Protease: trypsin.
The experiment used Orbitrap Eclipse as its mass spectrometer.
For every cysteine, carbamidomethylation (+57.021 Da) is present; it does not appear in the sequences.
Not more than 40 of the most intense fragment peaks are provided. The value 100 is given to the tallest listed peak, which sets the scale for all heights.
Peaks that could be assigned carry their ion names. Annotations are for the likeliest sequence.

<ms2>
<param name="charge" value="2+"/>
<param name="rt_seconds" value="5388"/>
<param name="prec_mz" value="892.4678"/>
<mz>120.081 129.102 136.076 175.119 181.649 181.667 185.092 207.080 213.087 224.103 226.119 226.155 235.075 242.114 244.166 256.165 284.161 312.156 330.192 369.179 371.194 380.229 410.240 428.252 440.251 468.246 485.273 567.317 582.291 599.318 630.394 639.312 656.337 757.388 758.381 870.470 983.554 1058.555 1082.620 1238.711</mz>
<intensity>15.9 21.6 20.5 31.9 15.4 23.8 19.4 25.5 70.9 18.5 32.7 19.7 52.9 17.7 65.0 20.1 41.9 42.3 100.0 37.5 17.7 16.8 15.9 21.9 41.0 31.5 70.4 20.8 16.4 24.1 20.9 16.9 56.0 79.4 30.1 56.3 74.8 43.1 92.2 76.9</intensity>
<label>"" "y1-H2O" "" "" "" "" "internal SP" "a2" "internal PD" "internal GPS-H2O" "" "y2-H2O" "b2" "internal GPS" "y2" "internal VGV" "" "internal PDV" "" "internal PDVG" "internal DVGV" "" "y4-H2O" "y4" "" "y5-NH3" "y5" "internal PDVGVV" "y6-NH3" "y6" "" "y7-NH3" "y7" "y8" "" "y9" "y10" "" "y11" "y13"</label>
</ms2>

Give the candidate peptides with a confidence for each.
#1 M(ox)SPDVGVVLLTGNGPSPK - 99%

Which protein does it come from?
1,4-dihydroxy-2-naphthoyl-CoA synthase (menB, P9WNP5), residues 78 to 95.

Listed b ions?
b2.

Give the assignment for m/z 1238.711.
mz=1238.711; ion=y13; description=the last 13 residues (GVVLLTGNGPSPK), charge 1+

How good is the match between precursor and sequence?
Expected m/z 892.4666; deviation +1.4 ppm.